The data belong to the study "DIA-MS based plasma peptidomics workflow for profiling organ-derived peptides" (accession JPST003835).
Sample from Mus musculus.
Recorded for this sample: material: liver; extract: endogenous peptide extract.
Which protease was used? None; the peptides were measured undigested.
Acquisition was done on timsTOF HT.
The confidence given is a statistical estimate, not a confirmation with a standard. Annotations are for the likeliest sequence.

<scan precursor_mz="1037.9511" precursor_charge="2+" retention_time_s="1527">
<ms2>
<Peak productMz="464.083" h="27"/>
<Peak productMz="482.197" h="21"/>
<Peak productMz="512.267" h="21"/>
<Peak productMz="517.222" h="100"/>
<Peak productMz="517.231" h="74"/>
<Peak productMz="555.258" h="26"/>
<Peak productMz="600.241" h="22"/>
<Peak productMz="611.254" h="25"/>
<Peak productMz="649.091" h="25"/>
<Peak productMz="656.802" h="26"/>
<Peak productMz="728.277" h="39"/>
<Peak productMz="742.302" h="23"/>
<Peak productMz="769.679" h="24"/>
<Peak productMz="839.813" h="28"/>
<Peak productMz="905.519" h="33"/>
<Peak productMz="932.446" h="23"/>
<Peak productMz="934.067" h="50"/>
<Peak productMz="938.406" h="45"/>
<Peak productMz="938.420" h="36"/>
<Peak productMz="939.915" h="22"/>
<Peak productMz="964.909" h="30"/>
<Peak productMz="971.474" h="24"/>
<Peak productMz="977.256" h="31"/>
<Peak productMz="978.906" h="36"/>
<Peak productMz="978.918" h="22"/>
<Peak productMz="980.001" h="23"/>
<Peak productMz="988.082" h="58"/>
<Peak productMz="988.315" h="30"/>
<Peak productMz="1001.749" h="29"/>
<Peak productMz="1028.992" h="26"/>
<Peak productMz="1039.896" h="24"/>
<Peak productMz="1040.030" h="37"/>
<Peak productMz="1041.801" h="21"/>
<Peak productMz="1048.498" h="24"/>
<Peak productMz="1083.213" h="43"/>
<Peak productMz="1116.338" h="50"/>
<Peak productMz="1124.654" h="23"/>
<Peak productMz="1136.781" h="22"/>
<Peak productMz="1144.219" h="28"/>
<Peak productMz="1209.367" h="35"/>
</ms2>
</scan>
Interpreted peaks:
y5+ 517.222
b7+ 728.277
b9+ 938.406
y18-NH3++ 964.909
Top candidate: EAPDADELPRSDFDPGQDT (tentative)
Precursor neutral mass: 2073.888 Da